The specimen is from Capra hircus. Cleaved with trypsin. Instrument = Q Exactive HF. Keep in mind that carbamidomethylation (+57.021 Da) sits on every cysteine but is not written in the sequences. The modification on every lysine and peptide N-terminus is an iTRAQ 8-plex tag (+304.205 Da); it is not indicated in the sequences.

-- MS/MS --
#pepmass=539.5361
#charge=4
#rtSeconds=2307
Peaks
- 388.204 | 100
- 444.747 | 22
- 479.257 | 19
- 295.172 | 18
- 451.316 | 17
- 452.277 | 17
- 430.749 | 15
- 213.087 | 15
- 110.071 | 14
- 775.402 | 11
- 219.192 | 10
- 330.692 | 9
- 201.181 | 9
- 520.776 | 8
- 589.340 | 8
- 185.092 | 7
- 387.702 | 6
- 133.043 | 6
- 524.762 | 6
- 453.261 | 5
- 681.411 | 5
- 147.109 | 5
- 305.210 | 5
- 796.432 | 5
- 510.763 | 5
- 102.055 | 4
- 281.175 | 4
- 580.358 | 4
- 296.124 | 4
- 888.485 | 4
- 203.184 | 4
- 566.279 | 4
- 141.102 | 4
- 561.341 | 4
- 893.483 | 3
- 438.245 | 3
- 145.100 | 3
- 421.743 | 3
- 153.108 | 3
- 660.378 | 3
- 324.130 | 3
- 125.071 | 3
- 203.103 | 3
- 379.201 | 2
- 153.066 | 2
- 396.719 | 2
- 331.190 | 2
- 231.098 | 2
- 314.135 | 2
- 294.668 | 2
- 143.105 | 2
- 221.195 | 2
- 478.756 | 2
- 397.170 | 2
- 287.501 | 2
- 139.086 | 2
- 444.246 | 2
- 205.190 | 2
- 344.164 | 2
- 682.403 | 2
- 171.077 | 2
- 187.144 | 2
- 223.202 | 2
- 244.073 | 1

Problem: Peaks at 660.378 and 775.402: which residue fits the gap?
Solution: Difference 115.024, in line with aspartate (D) (residue mass 115.027).

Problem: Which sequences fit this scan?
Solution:
  FHADICTLPDTEK 0.99

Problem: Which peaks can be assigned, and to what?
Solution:
451.316 → y1
580.358 → y2
681.411 → y3
796.432 → y4
893.483 → y5
452.277 → b1
589.340 → b2
295.172 → b2++
660.378 → b3
330.692 → b3++
775.402 → b4
388.204 → b4++
888.485 → b5
444.747 → b5++
524.762 → b6++
438.245 → y5-H2O++
379.201 → b4-H2O++
566.279 → b7-H2O++
561.341 → a2
185.092 → internal PD-CO
203.103 → internal TE-CO
213.087 → internal PD
231.098 → internal TE
296.124 → internal PDT-H2O
314.135 → internal PDT
324.130 → internal HAD
102.055 → E immonium
110.071 → H immonium
133.043 → C(cam) immonium
305.210 → tag ion

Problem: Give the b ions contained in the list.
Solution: b1, b2, b3, b4, b5 and b6.

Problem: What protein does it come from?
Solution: Albumin (ALB, P02769, Bos taurus), residues 532 to 544; it is shared, with other genes numbering 3.

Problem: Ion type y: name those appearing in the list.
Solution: y1, y2, y3, y4 and y5.